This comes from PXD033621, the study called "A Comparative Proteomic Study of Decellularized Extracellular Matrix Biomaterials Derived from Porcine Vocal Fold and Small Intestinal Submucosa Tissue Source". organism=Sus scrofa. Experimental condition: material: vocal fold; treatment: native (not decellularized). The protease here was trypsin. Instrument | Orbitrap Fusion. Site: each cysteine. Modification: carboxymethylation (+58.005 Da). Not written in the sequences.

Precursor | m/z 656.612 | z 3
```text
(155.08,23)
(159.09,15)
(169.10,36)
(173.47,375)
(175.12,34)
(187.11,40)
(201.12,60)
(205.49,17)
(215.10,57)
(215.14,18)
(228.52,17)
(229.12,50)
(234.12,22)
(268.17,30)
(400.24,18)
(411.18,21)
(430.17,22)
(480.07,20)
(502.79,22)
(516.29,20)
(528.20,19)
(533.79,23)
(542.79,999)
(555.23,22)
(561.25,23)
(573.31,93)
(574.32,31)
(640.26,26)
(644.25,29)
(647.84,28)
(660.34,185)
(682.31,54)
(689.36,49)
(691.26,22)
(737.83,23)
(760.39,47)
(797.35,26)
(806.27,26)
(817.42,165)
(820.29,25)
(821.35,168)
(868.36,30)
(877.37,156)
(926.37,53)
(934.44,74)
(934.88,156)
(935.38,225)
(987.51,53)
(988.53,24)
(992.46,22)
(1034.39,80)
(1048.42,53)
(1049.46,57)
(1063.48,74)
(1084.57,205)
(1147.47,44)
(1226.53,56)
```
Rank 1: VDCTQHYELCSGNQVR
Est. probability: 0.99
Alternatives: none close
Modifications: only the fixed ones
Molecular formula: C79H122N24O31S2
Matched intensity: 38%
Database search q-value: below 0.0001
Assignments:
| m/z | ion |
|---|---|
| 175.12 | y1 |
| 516.29 | y4 |
| 573.31 | y5 |
| 660.34 | y6 |
| 821.35 | y7 |
| 411.18 | y7^2+ |
| 934.44 | y8 |
| 1063.48 | y9 |
| 1226.53 | y10 |
| 682.31 | y11^2+ |
| 877.37 | y14^2+ |
| 934.88 | y15^2+ |
| 215.10 | b2 |
| 1034.39 | b8 |
| 1147.47 | b9 |
| 737.83 | y12-17^2+ |
| 868.36 | y14-18^2+ |
| 926.37 | y15-17^2+ |
| 187.11 | a2 |
| 430.17 | internal HYE |
| 935.38 | y15^2+ isotope |